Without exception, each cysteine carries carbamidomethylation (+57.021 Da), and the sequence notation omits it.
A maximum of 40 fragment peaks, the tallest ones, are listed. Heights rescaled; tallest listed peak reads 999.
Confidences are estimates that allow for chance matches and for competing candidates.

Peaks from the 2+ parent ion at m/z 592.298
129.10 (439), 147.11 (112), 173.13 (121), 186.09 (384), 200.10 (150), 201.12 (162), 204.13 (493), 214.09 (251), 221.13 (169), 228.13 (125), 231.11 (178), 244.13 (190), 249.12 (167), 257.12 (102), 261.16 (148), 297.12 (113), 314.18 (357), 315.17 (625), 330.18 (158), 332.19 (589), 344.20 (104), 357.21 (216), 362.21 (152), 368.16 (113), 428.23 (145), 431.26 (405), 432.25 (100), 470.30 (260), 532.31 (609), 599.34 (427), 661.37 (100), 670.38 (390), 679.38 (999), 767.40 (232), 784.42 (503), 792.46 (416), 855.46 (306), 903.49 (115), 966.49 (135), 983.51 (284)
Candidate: FMNVLM[Oxidation]LDGK
Assignment confidence: 0.80
Alternative assignments: FM[Oxidation]NVLMLDGK [0.05]
Protein: Small ribosomal subunit protein uS7 (rpsG, Q1LI28); Position in protein: 26-35; Measured neutral mass: 1182.581 Da
What each peak is for the leading candidate: y1-H2O = 129.10; y1 = 147.11; y2 = 204.13; y4 = 432.25
Likely co-fragmented peptide: KDLLEANAQIFTVQGK (3+, m/z 592.33): b2 = 244.13; y3 = 332.19; b3 = 357.21; y4 = 431.26; b4 = 470.30; y5 = 532.31; b5 = 599.34; b6 = 670.38; y6 = 679.38; b7 = 784.42; y7 = 792.46; b8 = 855.46; b9 = 983.51

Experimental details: Origin (species): Cupriavidus metallidurans CH34. Recorded for this sample: medium: Tris-buffered mineral salt medium with sodium gluconate. Proteolysis was carried out with trypsin. Instrument: Orbitrap Exploris 480 (fragmentation by HCD).